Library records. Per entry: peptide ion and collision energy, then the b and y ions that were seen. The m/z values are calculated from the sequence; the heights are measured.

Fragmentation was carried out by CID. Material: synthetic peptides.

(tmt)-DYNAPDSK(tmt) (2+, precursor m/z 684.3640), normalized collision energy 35
345.197 19 b1
376.276 7 y1
463.308 100 y2
508.260 11 b2
578.335 4 y3
622.303 34 b3
693.341 22 b4
746.425 17 y5
790.393 2 b5
860.468 11 y6
905.420 92 b6
992.452 3 b7
1023.531 15 y7

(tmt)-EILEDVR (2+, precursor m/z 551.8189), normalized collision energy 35
175.119 4 y1
274.187 67 y2
359.213 2 b1
389.214 2 y3
472.297 2 b2
585.381 6 b3
714.424 17 b4
744.425 1 y6
829.450 100 b5
928.519 2 b6

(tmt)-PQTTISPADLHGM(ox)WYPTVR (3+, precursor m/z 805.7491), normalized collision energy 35
375.235 4 y3
411.219 4 y6 2+
455.282 11 b2
472.288 43 y4
484.737 7 y7 2+
513.247 7 y8 2+
556.329 11 b3
581.777 36 y9 2+
635.351 36 y5
638.319 71 y10 2+
657.377 21 b4
695.832 75 y11 2+
724.391 54 b12 2+
731.351 18 y12 2+
770.461 100 b5
779.877 39 y13 2+
797.908 43 b13 2+
821.430 39 y6
823.393 18 y14 2+
857.493 57 b6
879.935 29 y15 2+
890.948 14 b14 2+
930.459 11 y16 2+
954.546 7 b7
968.466 18 y7
972.480 46 b15 2+
980.983 14 y17 2+
1021.006 11 b16 2+
1025.583 86 b8
1045.012 11 y18 2+
1071.530 14 b17 2+
1121.064 25 b18 2+
1140.610 96 b9
1162.546 11 y9
1253.694 54 b10
1275.630 4 y10

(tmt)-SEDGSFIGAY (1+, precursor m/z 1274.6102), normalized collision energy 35
446.245 5 b2
561.272 46 b3
618.293 5 b4
705.325 20 b5
852.394 61 b6
965.478 78 b7
1022.499 45 b8
1093.536 100 b9

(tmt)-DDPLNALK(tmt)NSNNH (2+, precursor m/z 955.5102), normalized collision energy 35
345.197 22 b1
384.163 1 y3
460.224 100 b2
471.195 4 y4
528.293 3 y7 2+
557.277 4 b3
563.812 3 y8 2+
585.238 8 y5
620.833 3 y9 2+
663.395 6 b8 2+
670.361 17 b4
677.375 5 y10 2+
720.417 5 b9 2+
725.902 19 y11 2+
763.933 13 b10 2+
783.415 16 y12 2+
784.404 22 b5
820.954 27 b11 2+
855.441 29 b6
877.976 57 b12 2+
942.495 17 y6
968.525 10 b7
1055.579 14 y7
1126.617 10 y8
1240.660 12 y9
1325.783 10 b8
1353.744 4 y10
1439.826 4 b9
1450.796 87 y11
1526.858 4 b10
1565.823 14 y12
1640.901 6 b11
1754.944 12 b12

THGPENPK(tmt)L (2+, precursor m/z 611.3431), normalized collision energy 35
239.114 40 b2
296.135 11 b3
463.779 4 y6 2+
489.360 4 y2
492.290 53 y7 2+
522.231 8 b5
545.796 17 b8 2+
560.819 28 y8 2+
586.413 46 y3
636.274 15 b6
700.456 15 y4
829.498 2 y5
926.551 27 y6
983.572 100 y7

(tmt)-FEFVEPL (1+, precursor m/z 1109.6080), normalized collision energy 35
377.239 2 b1
506.281 7 b2
653.350 16 b3
733.377 1 y6
752.418 28 b4
881.461 100 b5
978.513 12 b6

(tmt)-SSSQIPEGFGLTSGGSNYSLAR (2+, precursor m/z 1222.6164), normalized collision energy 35
404.234 5 b2
446.272 5 y4
491.266 13 b3
619.325 100 b4
715.357 3 y14 2+
723.378 5 y6
732.409 90 b5
743.868 3 y15 2+
810.410 3 y7
856.916 8 y17 2+
867.432 3 y8
913.458 5 y18 2+
924.453 15 y9
958.504 36 b7
1011.485 15 y10
1021.003 3 y20 2+
1064.519 3 y21 2+
1112.533 21 y11
1162.594 13 b9
1282.639 23 y13
1332.700 8 b11
1429.707 5 y14
1433.747 8 b12
1486.729 23 y15
1520.779 8 b13
1615.771 3 y16
1634.822 5 b15
1712.824 77 y17
1825.908 3 y18

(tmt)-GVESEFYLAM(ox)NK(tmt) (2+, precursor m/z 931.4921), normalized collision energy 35
287.192 12 b1
376.276 41 y1
386.260 25 b2
490.319 38 y2
492.773 6 y6 2+
515.303 72 b3
602.335 22 b4
630.828 3 y8 2+
637.354 34 y3
708.391 52 y4
731.377 81 b5
738.866 4 y10 2+
821.475 42 y5
878.446 75 b6
984.539 36 y6
1041.509 82 b7
1131.607 41 y7
1154.593 100 b8
1225.630 76 b9
1260.650 13 y8
1347.682 53 y9
1372.666 20 b10
1476.724 23 y10
1486.708 22 b11
1575.793 3 y11